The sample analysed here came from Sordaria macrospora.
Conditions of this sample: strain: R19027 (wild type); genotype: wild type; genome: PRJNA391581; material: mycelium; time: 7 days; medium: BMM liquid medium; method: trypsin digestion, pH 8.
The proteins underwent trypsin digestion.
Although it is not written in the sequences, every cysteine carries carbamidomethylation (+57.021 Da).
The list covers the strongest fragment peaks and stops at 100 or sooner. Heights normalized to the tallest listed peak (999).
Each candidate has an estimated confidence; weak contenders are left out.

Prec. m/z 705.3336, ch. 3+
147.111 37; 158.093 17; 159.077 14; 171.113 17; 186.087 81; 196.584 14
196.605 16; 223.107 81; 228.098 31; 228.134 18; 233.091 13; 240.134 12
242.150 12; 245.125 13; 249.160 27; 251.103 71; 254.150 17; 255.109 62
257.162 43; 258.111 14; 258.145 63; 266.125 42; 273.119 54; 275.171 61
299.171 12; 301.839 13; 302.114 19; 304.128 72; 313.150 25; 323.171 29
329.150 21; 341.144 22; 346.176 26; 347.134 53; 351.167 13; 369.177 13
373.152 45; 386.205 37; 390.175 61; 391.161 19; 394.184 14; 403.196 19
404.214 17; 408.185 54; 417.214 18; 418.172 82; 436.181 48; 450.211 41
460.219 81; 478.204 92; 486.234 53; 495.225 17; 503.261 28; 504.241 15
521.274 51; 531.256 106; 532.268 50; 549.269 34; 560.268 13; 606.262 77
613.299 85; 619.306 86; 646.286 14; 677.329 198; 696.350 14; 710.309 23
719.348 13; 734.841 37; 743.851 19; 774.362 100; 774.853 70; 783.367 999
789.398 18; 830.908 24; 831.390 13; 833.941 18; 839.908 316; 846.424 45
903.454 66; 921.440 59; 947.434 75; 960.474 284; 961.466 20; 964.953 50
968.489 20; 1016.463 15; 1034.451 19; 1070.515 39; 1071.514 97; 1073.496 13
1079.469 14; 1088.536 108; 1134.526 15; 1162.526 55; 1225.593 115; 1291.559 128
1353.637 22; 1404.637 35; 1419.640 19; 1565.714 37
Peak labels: 783.367 [y17++], 839.908 [y18++], 960.474 [y11], 677.329 [y15++], 1225.593 [y13], 1088.536 [y12], 531.256 [b6-H2O], 774.362 [y17-H2O++], 1071.514 [y12-NH3], 478.204 [int PDGAH], 619.306 [y6], 613.299 [y13++], 418.172 [b5-H2O], 223.107 [int SY-CO], 186.087 [b3], 606.262 [int PDGAHQ], 251.103 [int SY], 774.853 [y17-NH3++], 903.454 [y10], 258.145 [y2-NH3], 255.109 [b4-H2O], 275.171 [y2], 921.440 [y19++], 273.119 [b4], 408.185 [a5], 521.274 [a6], 964.953 [y20++], 532.268 [y5], 436.181 [b5], 846.424 [y9], 257.162 [y2-H2O], 266.125 [int HQ], 1070.515 [y12-H2O], 147.111 [y1], 386.205 [y3-H2O], 1565.714 [y17], 734.841 [y16++], 549.269 [b6], 830.908 [y18-H2O++], 1353.637 [y15], 341.144 [int PDGA], 789.398 [y8], 228.134 [int GGL], 158.093 [a3], 171.113 [int GL], 404.214 [y3], 394.184 [int GAHQ], 159.077 [int AS], 245.125 [a4], 233.091 [int SY-H2O], 831.390 [y18-NH3++]
Matches:
1) GGASYLPDGAHQGGGGLSGAEQK: 0.99
Calculated mass: 2112.9825 Da
Precursor error: -1.6 ppm
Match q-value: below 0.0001
Source protein: Phosphoinositide phospholipase C (SMACR_07075, A0A8S8ZLH2)
Location: 14-36